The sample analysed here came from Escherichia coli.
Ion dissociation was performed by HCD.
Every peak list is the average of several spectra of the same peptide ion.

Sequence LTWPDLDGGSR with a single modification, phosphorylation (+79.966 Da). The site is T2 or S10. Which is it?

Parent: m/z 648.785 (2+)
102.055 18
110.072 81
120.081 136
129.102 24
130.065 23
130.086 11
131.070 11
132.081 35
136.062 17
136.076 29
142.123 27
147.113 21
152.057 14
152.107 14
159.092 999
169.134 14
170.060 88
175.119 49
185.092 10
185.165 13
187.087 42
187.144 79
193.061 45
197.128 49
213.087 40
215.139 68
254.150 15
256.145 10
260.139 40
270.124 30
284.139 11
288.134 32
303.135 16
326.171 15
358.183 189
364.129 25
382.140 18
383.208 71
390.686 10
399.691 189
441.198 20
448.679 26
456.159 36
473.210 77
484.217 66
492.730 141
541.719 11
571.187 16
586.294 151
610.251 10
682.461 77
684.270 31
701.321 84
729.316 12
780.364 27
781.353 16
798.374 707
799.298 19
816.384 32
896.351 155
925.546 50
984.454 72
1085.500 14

The modification is on S10: LTWPDLDGGS[Phospho]R. The fragment evidence, b2 at 215.139, y4 at 456.159 and y8 at 896.351, agrees with S10 but not with T2.

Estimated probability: 0.99
Peak assignments: 159.092 [immonium W] | 175.119 [y1] | 185.092 [PD-CO internal] | 187.144 [a2] | 197.128 [b2-H2O] | 213.087 [PD internal] | 215.139 [b2] | 256.145 [WP-CO internal] | 260.139 [TW-CO internal] | 270.124 [TW-H2O internal] | 284.139 [WP internal] | 288.134 [TW internal] | 326.171 [PDL internal] | 358.183 [y4-H3PO4] | 383.208 [b3-H2O] | 399.691 [y8-H3PO4^2+] | 441.198 [PDLD internal] | 448.679 [y8^2+] | 456.159 [y4] | 473.210 [y5-H3PO4] | 492.730 [y9-H3PO4^2+] | 541.719 [y9^2+] | 571.187 [y5] | 586.294 [y6-H3PO4] | 684.270 [y6] | 701.321 [y7-H3PO4] | 798.374 [y8-H3PO4] | 799.298 [y7] | 896.351 [y8] | 984.454 [y9-H3PO4] | 1085.500 [y10-H3PO4]